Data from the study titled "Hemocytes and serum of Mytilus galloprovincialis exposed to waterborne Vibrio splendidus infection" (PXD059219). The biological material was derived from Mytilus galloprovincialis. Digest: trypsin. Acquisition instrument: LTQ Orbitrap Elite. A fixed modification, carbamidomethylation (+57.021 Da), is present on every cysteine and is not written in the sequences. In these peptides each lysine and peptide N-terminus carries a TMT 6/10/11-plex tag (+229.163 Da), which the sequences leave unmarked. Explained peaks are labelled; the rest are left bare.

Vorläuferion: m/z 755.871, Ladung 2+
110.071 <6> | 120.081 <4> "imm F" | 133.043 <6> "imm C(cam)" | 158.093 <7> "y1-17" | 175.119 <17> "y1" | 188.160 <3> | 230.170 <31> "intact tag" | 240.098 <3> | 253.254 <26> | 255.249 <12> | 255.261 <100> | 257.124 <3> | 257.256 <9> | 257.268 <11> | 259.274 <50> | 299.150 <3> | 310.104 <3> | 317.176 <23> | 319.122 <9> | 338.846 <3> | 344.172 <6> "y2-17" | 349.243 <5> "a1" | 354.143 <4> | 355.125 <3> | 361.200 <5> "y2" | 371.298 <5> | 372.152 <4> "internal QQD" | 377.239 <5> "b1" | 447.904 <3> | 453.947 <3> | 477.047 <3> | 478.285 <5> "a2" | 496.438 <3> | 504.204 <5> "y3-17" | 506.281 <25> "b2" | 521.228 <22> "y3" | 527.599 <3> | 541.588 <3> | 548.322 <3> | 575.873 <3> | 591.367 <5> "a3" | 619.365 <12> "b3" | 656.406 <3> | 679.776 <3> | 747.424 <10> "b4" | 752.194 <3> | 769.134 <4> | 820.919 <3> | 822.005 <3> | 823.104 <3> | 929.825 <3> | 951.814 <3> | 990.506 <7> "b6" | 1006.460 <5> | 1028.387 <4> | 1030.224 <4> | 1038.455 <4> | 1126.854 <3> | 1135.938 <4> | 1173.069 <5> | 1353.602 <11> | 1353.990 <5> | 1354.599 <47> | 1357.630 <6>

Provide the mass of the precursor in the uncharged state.
1509.727 Da. Working: subtract the proton mass 1.00728 from the m/z, then multiply by 2.

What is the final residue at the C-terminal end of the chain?
Arginine, R.

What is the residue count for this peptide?
9 residues.

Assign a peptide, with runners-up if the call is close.
FEIQQDCWR
Conf.: 0.99
Not ruled out: none found

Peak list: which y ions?
y1, y2 and y3.

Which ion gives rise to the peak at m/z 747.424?
What appears at m/z 747.424 is b4, namely the first 4 residues (FEIQ), charge 1+.

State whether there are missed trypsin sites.
No, none.